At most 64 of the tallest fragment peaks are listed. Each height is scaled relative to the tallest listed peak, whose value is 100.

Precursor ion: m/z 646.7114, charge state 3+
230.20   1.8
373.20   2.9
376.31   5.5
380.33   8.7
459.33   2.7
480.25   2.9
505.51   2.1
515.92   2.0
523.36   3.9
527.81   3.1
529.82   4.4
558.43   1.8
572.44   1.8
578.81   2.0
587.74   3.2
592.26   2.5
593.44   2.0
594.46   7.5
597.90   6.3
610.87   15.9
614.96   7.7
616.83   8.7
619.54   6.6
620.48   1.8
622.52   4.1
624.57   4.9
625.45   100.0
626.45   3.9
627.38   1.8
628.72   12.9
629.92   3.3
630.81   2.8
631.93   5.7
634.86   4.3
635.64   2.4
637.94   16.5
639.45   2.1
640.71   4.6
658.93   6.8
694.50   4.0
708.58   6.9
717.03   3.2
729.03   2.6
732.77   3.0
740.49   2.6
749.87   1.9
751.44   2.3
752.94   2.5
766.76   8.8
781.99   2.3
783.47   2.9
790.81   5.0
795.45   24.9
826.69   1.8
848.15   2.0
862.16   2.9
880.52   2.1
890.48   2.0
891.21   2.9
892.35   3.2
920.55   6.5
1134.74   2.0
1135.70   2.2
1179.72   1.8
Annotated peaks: 523.36 is y2+, 622.52 is y3+, 751.44 is y4+, 880.52 is y5+, 1179.72 is y8+, 380.33 is b3++, 594.46 is b7++, 658.93 is b8++, 708.58 is b9++, 781.99 is b10++
Best match: [TMT6plex]-K[TMT6plex]GDLSVEEVM[Oxidation]K[TMT6plex]
Match confidence: 99%
Modifications: a TMT 6/10/11-plex tag on the N-terminus, a TMT 6/10/11-plex tag on K1, oxidation on M10 and a TMT 6/10/11-plex tag on K11
Chemical formula: C76[13C]12H151N16[15N]3O26S
Intensity explained: 12%
Cleavages seen: 6 of 10
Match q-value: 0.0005
Protein: Uncharacterized protein KIAA1143 (KIAA1143, Q96AT1)
Protein positions: 64-74
Protein's organism: Homo sapiens
Residues the ladder does not order: K1-D3, L4-V6

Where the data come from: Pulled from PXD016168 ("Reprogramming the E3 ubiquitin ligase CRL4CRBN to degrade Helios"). Source organism: Homo sapiens. The sample: run type: fraction series; strain: Jurkat; material: cells; health: T-cell acute lymphoblastic leukemia cell line; time: 4 hours; tmt channels: vehicle (DMSO) x3, ALV1 1 µM, ALV2 1 µM; fraction: 22. Enzyme used for proteolysis: trypsin. Run on Orbitrap Fusion Lumos, fragmented with CID. The fragment scans are low resolution (about ±0.5 m/z).